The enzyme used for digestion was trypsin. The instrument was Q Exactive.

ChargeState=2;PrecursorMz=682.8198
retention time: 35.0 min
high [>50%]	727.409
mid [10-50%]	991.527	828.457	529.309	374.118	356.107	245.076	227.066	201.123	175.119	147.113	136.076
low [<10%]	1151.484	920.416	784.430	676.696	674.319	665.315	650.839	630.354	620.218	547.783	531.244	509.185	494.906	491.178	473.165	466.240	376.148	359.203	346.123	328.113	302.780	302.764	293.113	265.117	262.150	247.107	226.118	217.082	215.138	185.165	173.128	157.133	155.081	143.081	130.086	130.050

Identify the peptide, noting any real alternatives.
EDEYTPTPAVSR (99%)

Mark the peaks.
| m/z | ion |
|---|---|
| 175.119 | y1+ |
| 262.150 | y2+ |
| 529.309 | y5+ |
| 630.354 | y6+ |
| 727.409 | y7+ |
| 828.457 | y8+ |
| 991.527 | y9+ |
| 245.076 | b2+ |
| 374.118 | b3+ |
| 227.066 | b2-H2O+ |
| 356.107 | b3-H2O+ |
| 620.218 | b5-H2O+ |
| 217.082 | a2+ |
| 346.123 | a3+ |
| 247.107 | internal YT-H2O |
| 265.117 | internal YT |
| 293.113 | internal EY |
| 509.185 | internal DEYT |
| 136.076 | immonium Y |

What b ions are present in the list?
b2 and b3.

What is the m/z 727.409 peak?
m/z 727.409 is due to y7+, that is, the last 7 residues (PTPAVSR), charge 1+.